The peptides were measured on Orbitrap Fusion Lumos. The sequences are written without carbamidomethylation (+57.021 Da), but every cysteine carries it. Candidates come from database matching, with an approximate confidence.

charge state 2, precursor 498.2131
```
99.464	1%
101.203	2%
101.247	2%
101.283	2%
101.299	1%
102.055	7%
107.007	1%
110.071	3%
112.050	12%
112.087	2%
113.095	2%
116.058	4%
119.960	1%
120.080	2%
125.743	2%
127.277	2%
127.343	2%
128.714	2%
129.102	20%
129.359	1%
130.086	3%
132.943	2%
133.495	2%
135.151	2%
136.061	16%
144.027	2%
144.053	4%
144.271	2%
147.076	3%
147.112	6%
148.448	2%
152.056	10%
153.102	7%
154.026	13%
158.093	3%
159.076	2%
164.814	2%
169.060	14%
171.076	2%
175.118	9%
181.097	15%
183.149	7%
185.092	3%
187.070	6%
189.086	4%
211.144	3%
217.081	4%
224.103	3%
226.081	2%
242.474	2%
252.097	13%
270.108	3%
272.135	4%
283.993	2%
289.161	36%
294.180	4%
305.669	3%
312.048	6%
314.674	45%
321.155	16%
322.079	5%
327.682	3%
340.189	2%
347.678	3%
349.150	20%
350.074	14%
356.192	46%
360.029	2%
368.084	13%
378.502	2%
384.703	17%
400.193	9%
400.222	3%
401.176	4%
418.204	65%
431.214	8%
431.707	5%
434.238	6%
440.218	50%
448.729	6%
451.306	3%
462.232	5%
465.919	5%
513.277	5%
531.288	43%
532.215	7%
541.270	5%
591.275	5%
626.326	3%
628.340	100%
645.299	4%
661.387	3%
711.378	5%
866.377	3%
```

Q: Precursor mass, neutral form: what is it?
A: Take the m/z, subtract 1.00728, multiply what remains by 2, and you get 994.412 Da.

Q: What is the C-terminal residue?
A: Arginine (R)

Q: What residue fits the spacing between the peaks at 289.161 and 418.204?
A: The difference is 129.043, which corresponds to glutamate (E), residue mass 129.043.

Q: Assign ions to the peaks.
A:
175.118	y(1)
289.161	y(2)
418.204	y(3)
531.288	y(4)
628.340	y(5)
314.674	y(5)(2+)
866.377	y(7)
187.070	b(2)
368.084	b(3)
158.093	y(1)-NH3
272.135	y(2)-NH3
400.193	y(3)-H2O
401.176	y(3)-NH3
513.277	y(4)-H2O
305.669	y(5)-H2O(2+)
711.378	y(6)-H3PO4
356.192	y(6)-H3PO4(2+)
384.703	y(7)-H3PO4(2+)
169.060	b(2)-H2O
270.108	b(3)-H3PO4
350.074	b(3)-H2O
102.055	a(1)
159.076	a(2)
183.149	internal-PL-CO
211.144	internal-PL
340.189	internal-PLE
112.087	Imm-R-NH3

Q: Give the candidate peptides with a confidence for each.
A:
* EGT[+79.9663]PLENR [99%]

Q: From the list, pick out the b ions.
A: b2 and b3.

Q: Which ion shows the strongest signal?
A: The peak at m/z 628.340 is assigned to y(5), which represents the last 5 residues (PLENR), charge 1+.